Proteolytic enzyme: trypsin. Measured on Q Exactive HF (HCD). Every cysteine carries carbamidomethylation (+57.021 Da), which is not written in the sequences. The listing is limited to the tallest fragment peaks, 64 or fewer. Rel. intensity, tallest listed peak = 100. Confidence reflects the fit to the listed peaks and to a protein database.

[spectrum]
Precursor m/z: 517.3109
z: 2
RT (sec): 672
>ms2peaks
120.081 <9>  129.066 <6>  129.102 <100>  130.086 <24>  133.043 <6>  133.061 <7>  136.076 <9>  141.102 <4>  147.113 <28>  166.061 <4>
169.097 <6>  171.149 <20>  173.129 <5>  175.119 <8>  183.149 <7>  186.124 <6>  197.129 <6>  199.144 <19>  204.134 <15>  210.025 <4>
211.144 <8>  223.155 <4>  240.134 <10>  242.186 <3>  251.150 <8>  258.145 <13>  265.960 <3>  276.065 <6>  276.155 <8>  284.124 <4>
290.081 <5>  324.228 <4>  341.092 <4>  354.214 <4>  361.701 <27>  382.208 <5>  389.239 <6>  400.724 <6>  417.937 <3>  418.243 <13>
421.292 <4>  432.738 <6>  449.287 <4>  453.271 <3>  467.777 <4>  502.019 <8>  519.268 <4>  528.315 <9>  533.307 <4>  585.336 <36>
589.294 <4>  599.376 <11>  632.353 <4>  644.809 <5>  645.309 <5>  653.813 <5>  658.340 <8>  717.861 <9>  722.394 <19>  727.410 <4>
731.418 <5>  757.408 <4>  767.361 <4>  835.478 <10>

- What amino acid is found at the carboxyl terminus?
  K = lysine.

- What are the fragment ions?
  y1-H2O at 129.102 | y1-NH3 at 130.086 | y1 at 147.113 | a2 at 171.149 | y2-H2O at 186.124 | b2 at 199.144 | y2 at 204.134 | y8 2+ at 361.701 | internal PAGVG at 382.208 | y9 2+ at 418.243 | a4 at 421.292 | b4 at 449.287 | y10 2+ at 467.777 | y6 at 528.315 | y7 at 585.336 | y8 at 722.394 | b8 at 731.418 | y9 at 835.478

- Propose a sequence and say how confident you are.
  VVLHGPAGVGK
Posterior probability: 99%

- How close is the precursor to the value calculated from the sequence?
  Taking 517.3113 as the calculated m/z, the error equals -0.7 ppm.

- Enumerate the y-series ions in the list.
  y1, y2, y6, y7, y8, y9 and y10.

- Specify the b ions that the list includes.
  b2, b4 and b8.

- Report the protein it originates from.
  NACHT, LRR and PYD domains-containing protein 7 (NLRP7, Q8WX94), residues 174 to 184.